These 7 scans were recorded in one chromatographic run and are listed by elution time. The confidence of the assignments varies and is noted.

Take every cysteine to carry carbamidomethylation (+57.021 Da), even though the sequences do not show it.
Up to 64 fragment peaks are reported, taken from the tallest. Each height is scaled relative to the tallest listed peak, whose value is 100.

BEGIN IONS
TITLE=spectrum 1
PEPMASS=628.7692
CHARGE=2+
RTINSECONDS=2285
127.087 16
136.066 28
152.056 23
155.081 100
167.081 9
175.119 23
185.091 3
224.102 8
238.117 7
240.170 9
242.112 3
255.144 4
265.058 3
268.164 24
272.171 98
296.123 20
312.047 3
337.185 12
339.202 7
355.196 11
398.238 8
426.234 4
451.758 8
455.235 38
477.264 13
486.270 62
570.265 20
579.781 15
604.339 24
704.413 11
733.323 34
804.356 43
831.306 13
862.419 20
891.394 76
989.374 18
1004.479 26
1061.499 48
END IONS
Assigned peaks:
- 175.119: y1 +R
- 272.171: y2 +P
- 831.306: y6
- 989.374: y8 +SA
- 155.081: b2 +PG
- 268.164: b3 +L
- 355.196: b4 +S
- 426.234: b5 +A
- 255.144: y2-NH3
- 455.235: y4-H3PO4
- 570.265: y5-H3PO4
- 733.323: y6-H3PO4
- 804.356: y7-H3PO4
- 891.394: y8-H3PO4
- 1004.479: y9-H3PO4
- 1061.499: y10-H3PO4
- 337.185: b4-H2O
- 127.087: a2
- 240.170: a3
- 398.238: a5
- 579.781: precursor-H3PO4++
- 265.058: int. S(ph)P
Likeliest peptide: PGLSAYDNS(ph)PR - very strong

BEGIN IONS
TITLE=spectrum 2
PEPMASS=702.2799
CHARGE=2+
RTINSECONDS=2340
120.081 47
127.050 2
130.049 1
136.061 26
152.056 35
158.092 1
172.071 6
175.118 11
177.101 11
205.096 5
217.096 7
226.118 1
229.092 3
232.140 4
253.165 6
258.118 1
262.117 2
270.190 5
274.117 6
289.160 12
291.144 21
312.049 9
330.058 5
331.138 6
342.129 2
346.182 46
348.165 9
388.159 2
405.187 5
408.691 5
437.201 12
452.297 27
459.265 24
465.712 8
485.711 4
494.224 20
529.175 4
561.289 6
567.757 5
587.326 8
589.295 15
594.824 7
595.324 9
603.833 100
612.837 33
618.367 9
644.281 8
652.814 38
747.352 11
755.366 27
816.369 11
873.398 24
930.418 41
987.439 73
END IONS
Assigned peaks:
- 175.118: y1 +R
- 232.140: y2 +G
- 289.160: y3 +G
- 346.182: y4 +G
- 459.265: y5 +L
- 587.326: y6 +Q
- 747.352: y7 +C
- 172.071: b3 +GGG
- 158.092: y1-NH3
- 816.369: y8-H3PO4
- 408.691: y8-H3PO4++
- 873.398: y9-H3PO4
- 437.201: y9-H3PO4++
- 930.418: y10-H3PO4
- 465.712: y10-H3PO4++
- 987.439: y11-H3PO4
- 494.224: y11-H3PO4++
- 567.757: y12-H3PO4++
- 177.101: int. GF-CO
- 205.096: int. GF
- 262.117: int. GGF
- 120.081: immonium F
Likeliest peptide: GGGFGGGS(ph)CQLGGGR - very strong

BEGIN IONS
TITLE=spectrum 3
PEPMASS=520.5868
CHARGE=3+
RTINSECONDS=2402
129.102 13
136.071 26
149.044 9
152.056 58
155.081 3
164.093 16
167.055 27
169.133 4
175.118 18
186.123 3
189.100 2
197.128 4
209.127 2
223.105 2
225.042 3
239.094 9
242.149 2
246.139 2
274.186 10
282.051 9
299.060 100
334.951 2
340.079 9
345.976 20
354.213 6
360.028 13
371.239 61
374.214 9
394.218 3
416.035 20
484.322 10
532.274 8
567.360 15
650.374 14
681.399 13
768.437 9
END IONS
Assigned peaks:
- 175.118: y1 +R
- 274.186: y2 +V
- 371.239: y3 +P
- 186.123: y3++
- 484.322: y4 +L
- 354.213: y3-NH3
- 567.360: y5-H3PO4
- 681.399: y6-H3PO4
- 768.437: y7-H3PO4
Likeliest peptide: KLSDSYSNT(ph)LPVR - moderate

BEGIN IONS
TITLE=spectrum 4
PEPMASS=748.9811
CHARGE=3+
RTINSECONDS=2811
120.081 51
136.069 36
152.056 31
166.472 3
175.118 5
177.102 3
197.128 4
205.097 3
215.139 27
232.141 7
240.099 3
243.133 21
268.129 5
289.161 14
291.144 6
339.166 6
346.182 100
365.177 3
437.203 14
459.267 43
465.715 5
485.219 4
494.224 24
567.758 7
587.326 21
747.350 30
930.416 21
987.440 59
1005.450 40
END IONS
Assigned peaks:
- 175.118: y1 +R
- 232.141: y2 +G
- 289.161: y3 +G
- 243.133: b2 +LE
- 215.139: a2
Likeliest peptide: LETGEGIETQKGEDGDS(ph)EGGR as its M+1 isotope - very weak / QVQEVSSDGGCEAALGT(ph)HYR as its M+1 isotope - very weak / QVQEVS(ph)SDGGCEAALGTHYR as its M+1 isotope - very weak / QVQEVSS(ph)DGGCEAALGTHYR as its M+1 isotope - very weak

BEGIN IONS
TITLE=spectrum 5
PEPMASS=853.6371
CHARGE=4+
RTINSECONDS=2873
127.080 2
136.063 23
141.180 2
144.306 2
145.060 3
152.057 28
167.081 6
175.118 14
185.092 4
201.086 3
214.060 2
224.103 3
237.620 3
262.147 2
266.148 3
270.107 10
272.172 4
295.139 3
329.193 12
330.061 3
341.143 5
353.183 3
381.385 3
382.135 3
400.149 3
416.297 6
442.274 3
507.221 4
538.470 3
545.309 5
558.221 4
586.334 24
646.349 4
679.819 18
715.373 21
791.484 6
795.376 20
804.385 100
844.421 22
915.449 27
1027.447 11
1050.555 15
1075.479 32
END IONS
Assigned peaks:
- 175.118: y1 +R
- 272.172: y2 +P
- 329.193: y3 +G
- 442.274: y4 +L
- 586.334: y6 +GS
- 715.373: y7 +E
- 844.421: y8 +E
- 915.449: y9 +A
- 1075.479: y10 +C
- 679.819: y13++ +PSV
- 1027.447: b22++
- 270.107: int. PN(deam)G
- 341.143: int. APN(deam)G
Likeliest peptide: GAPGS(ph)PTQERPAGGLGEAPN(deam)GAPSVCAEEGSLGPR - strong

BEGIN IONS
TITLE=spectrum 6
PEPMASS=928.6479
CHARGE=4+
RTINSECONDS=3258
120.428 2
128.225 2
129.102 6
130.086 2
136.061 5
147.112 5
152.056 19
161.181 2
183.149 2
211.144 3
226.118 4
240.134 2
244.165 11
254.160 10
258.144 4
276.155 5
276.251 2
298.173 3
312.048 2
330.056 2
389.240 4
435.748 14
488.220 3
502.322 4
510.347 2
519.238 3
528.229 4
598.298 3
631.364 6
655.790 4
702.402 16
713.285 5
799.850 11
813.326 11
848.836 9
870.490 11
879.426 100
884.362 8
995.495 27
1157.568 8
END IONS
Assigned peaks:
- 147.112: y1 +K
- 276.155: y2 +E
- 389.240: y3 +L
- 502.322: y4 +L
- 631.364: y5 +E
- 702.402: y6 +A
- 870.490: y8 +PA
- 435.748: y8++
- 1157.568: y11 +DDG
- 254.160: b2 +RP
- 713.285: b12++
- 813.326: b14++ +EA
- 848.836: b15++ +A
- 884.362: b16++ +A
- 129.102: y1-H2O
- 130.086: y1-NH3
- 258.144: y2-H2O
- 799.850: b15-H3PO4++
- 226.118: int. GPA
- 240.134: int. PAA
Likeliest peptide: RPQFS(ph)PTGDCQAEAAAAAN(deam)GTGGEEDDGPAAELLEK - strong

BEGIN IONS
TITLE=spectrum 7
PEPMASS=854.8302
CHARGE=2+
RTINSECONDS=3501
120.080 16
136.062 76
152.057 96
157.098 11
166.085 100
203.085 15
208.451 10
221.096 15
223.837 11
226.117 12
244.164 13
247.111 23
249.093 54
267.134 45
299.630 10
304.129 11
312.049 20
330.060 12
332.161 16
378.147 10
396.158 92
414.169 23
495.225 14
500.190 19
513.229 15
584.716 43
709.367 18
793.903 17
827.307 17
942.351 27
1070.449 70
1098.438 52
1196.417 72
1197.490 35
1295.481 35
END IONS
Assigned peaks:
- 166.085: y1 +F
- 267.134: y2 +T
- 414.169: y3 +M(ox)
- 513.229: y4 +V
- 1196.417: b11
- 1295.481: b12 +V
- 396.158: y3-H2O
- 495.225: y4-H2O
- 942.351: b9-H3PO4
- 500.190: b10-H3PO4++
- 1098.438: b11-H3PO4
- 1197.490: b12-H3PO4
- 157.098: int. GV
- 247.111: int. VM(ox)
- 120.080: immonium F
Likeliest peptide: AGDRNS(ph)EDDGVVM(ox)TF - strong

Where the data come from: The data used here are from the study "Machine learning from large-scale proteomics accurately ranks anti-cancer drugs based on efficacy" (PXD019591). Species sampled: Homo sapiens. The sample: material: cancer cell line. Enzyme: trypsin. Acquisition instrument: Q Exactive Plus.